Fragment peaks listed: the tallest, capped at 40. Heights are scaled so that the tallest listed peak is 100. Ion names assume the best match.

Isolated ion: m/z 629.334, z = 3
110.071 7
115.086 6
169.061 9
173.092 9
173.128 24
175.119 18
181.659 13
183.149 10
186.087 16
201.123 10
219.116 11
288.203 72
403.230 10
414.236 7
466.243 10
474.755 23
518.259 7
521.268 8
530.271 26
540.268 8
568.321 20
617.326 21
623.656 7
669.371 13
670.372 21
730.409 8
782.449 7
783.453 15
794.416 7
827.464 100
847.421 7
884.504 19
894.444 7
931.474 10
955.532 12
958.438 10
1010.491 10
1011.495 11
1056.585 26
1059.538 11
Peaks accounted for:
y7: 827.464
y2: 288.203
b10++: 530.271
y5: 617.326
y1: 175.119
y8: 955.532
b10: 1059.538
y3: 403.230
b9: 931.474
b9++: 466.243
y6: 730.409
b10-H2O++: 521.268
int(PIVDD): 540.268
y7++: 414.236
prec-NH3+++: 623.656
immonium H: 110.071
b8: 794.416
y4: 518.259
a2: 115.086
Assignment: AAGTHKLDHQPIVDDIR 99%
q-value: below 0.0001
Protein's organism: Mycobacterium tuberculosis
Neutral mass: 1884.980 Da
Order not fixed by the main ion series: A1-D8

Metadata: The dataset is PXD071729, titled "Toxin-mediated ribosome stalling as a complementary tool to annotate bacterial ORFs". This one is from Mycobacterium tuberculosis H37Rv. Digestion: trypsin. Measurements were performed with Orbitrap Eclipse as the instrument.